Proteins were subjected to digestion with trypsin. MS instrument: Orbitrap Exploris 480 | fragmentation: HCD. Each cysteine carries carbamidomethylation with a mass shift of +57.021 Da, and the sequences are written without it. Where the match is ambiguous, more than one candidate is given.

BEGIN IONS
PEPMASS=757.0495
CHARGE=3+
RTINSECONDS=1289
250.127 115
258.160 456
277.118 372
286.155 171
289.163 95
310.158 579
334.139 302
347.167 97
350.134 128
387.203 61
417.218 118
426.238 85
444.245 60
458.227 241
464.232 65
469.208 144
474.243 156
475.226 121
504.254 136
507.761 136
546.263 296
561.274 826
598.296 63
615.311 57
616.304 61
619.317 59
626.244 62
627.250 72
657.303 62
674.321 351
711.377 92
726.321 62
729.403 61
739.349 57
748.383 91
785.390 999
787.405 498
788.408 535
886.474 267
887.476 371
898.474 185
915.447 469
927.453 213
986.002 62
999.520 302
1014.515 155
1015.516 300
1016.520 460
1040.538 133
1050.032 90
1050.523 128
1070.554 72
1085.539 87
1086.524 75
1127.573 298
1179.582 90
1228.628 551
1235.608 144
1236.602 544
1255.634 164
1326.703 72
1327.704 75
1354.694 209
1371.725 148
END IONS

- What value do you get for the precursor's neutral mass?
  2268.127 Da, i.e. (m/z − 1.00728) × 3.

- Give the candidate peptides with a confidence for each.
  VAEENRLDISQVK[Biotin]GSGAGGR (90%)

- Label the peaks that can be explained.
  289.163: y3+, 417.218: y5+, 458.227: y8++, 464.232: b8++, 504.254: y6+, 507.761: y9++, 561.274: y7+, 615.311: y11++, 619.317: b11-H2O++, 915.447: y8+, 927.453: b8+, 1014.515: y9+, 1040.538: b9+, 1085.539: y19++, 1127.573: b10+, 1255.634: b11+, 1326.703: a12+, 1327.704: a12+ iso1, 1354.694: b12+

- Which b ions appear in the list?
  b8, b9, b10, b11 and b12.

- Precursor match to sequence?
  Error -0.6 ppm vs. calculated m/z 757.0500.

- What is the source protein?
  Dihydrolipoyllysine-residue succinyltransferase component of 2-oxoglutarate dehydrogenase complex (sucB, Q1CZK2), residues 118 to 137.

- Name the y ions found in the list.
  y3, y5, y6, y7, y8, y9, y11 and y19.